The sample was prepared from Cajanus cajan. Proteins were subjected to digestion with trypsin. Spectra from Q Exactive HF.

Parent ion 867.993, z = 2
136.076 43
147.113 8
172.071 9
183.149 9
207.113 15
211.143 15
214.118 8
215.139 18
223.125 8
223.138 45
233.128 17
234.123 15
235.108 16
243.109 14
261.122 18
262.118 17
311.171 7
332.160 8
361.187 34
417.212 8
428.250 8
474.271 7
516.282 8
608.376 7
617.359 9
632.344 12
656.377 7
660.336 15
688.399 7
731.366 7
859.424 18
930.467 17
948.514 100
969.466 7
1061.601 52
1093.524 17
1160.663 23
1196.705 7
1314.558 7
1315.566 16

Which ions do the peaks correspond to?
y1 = 147.113; y6 = 617.359; y7 = 688.399; y9 = 948.514; y10 = 1061.601; y11 = 1160.663; b2 = 215.139; b4 = 428.250; b6-H2O = 656.377; internal-LP-CO = 183.149; internal-YA-CO = 207.113; internal-LP = 211.143; internal-VN = 214.118; internal-PY-CO = 233.128; internal-NF-CO = 234.123; internal-YA = 235.108; internal-PY = 261.122; internal-NF = 262.118; internal-PYA = 332.160; internal-VNF = 361.187; internal-NFVL = 474.271; internal-PYASQL = 660.336; Imm-Y = 136.076

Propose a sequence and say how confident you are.
LTVNFVLPYASQLAAK
Confidence: 0.99
Also possible: nothing close

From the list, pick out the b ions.
b2 and b4.